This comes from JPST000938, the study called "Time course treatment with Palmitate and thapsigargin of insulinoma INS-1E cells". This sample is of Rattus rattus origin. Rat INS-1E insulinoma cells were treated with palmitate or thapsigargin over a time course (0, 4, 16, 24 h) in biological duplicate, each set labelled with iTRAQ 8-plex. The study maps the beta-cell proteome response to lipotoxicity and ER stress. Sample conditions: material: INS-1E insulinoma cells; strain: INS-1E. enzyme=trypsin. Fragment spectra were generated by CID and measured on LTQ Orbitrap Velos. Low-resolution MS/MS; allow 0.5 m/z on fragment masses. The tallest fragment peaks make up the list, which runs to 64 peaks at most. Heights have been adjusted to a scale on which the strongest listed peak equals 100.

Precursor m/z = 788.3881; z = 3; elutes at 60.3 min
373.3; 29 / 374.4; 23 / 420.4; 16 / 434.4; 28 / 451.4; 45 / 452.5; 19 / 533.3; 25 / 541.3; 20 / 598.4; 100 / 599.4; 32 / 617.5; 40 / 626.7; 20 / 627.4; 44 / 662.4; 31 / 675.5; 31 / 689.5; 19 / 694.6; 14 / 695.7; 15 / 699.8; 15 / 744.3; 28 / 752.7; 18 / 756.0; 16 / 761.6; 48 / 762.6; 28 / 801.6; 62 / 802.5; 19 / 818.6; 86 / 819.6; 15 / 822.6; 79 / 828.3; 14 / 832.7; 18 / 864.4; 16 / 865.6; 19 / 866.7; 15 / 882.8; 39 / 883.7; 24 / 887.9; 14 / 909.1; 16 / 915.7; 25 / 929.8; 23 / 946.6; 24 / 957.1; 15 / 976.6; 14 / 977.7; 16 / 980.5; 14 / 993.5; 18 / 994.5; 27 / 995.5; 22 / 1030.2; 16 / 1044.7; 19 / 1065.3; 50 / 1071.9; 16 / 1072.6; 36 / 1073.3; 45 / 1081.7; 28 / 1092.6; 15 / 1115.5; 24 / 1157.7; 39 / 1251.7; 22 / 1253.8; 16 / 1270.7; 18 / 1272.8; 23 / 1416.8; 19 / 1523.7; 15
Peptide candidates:
#1 [+304.2054]-VTGLFPGNYVESIM[+15.9949]HYTD, very high, 99%
PTMs: an iTRAQ 8-plex tag on the N-terminus and oxidation on M14; Matched intensity: 20%; Bond coverage: 6 of 17; Measured neutral mass: 2362.142 Da; Order not fixed by the main ion series: T2-L4, P6-G7, N8-Y9, V10-Y16, T17-D18
Interpreted peaks:
822.6	b5
1065.3	b16(2+)
627.4	b9(2+)
1072.6	b8-18
675.5	b4
993.5	y8-18
832.7	b13-18(2+)
1253.8	b9
864.4	y7-18
980.5	y17(2+)
694.6	y11(2+)
976.6	b7